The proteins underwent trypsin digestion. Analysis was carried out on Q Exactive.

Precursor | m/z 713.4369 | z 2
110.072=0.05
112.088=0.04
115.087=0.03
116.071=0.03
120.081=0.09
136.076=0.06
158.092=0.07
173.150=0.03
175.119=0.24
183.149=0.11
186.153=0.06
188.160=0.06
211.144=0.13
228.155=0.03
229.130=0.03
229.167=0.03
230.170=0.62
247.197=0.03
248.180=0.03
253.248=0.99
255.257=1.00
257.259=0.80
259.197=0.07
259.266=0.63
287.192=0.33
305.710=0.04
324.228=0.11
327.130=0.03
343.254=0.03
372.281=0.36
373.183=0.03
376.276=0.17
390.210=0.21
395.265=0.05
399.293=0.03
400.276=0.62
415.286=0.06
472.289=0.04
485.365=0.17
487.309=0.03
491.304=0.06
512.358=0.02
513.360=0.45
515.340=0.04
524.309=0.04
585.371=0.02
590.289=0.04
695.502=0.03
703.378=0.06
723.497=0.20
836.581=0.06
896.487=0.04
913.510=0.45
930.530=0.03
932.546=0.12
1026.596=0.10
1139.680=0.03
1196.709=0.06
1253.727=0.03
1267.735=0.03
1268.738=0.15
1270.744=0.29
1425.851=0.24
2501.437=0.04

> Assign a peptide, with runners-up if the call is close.
1) [+229.1629]-GLIPILAEGSAR [99%]

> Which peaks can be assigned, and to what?
112.088 = imm R-NH3, 158.092 = y1-NH3, 175.119 = y1, 229.130 = y2-NH3, 230.170 = intact tag, 259.197 = a1, 287.192 = b1, 324.228 = LIP internal, 372.281 = a2, 373.183 = y4-NH3, 390.210 = y4, 395.265 = PILA internal, 400.276 = b2, 485.365 = a3, 513.360 = b3, 524.309 = PILAE internal, 590.289 = y6, 695.502 = a5, 703.378 = y7, 723.497 = b5, 836.581 = b6, 896.487 = y9-NH3, 913.510 = y9, 1026.596 = y10, 1139.680 = y11